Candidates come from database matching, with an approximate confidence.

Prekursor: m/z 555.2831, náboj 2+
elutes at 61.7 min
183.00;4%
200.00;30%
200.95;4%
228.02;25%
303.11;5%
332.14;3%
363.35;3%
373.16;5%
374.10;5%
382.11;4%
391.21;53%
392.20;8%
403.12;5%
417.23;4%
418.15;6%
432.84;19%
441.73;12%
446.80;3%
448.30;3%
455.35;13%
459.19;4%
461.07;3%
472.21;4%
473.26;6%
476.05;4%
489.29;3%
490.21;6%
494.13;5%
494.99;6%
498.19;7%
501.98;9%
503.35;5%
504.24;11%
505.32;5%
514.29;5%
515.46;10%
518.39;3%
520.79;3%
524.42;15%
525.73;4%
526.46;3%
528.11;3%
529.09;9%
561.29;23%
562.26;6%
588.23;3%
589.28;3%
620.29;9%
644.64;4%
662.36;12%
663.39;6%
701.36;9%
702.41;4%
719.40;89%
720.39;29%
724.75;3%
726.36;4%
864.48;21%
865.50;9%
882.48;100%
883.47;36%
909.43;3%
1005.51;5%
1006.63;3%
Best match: NLYGTGSLER, near certain, 99%
Molecular formula: C47H76N14O17
Theoretical neutral mass: 1108.5513 Da
Matched intensity: 72%
Bonds covered: 6 of 9
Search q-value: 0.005
Measured neutral mass: 1108.552 Da
Residues whose order the peaks leave open: N1-L2, L8-R10
Peaks accounted for: 200.00 (a2) | 228.02 (b2) | 363.35 (a3) | 373.16 (b3-H2O) | 391.21 (b3) | 392.20 (b3 isotope) | 417.23 (y3) | 432.84 (y8-H2O++) | 441.73 (y8++) | 448.30 (b4) | 504.24 (y4) | 505.32 (y4 isotope) | 561.29 (y5) | 562.26 (y5 isotope) | 588.23 (b6-H2O) | 662.36 (y6) | 663.39 (y6 isotope) | 701.36 (y7-H2O) | 719.40 (y7) | 720.39 (y7 isotope) | 864.48 (y8-H2O) | 865.50 (y8-H2O isotope) | 882.48 (y8) | 883.47 (y8 isotope)

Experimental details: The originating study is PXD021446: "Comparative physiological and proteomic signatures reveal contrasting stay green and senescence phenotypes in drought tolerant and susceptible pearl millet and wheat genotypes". Species in the dataset: Triticum aestivum and [Pennisetum] glaucum subsp. monodii. The sample: extract: total protein, SDS-PAGE pre-fractionated, in-gel tryptic digest. The protease here was trypsin. Instrument: LTQ Orbitrap Elite, CID. The fragment scans are low resolution (about ±0.5 m/z).